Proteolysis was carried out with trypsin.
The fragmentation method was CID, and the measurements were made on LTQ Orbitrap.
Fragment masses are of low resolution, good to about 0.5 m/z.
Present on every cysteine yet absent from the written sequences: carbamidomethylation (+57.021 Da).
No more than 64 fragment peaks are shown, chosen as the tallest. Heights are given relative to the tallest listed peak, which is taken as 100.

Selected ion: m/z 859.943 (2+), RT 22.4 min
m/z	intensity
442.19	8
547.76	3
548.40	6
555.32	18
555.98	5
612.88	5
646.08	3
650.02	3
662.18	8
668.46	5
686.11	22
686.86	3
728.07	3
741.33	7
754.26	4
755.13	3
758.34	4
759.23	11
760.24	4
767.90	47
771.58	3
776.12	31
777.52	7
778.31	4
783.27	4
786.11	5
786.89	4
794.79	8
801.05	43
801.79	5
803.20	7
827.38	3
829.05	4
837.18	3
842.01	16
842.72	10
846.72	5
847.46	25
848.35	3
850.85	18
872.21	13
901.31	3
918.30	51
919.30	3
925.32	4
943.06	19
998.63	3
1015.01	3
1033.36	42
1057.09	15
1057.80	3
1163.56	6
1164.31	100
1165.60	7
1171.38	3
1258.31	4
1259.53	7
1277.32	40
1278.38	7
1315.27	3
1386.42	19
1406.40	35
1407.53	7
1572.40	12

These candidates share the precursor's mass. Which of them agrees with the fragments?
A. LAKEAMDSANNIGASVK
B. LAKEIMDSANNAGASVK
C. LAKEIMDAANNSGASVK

LAKEIMDAANNSGASVK, option C.

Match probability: 0.99
Peak labels:
y7	662.18
y8	776.12
y9	847.46
y10	918.30
y11	1033.36
y12	1164.31
y13	1277.32
y14	1406.40
y15²⁺	767.90
y16²⁺	803.20
b4	442.19
b5	555.32
b6	686.11
b7	801.05
b8	872.21
b9	943.06
b10	1057.09
b11	1171.38
b12	1258.31
b13	1315.27
b14	1386.42
b16	1572.40
y9-H2O	829.05
y10-NH3	901.31
b7-H2O	783.27
b9-H2O	925.32
parent-H2O²⁺	850.85
y9 iso1	848.35
y10 iso1	919.30
y13 iso1	1278.38
y14 iso1	1407.53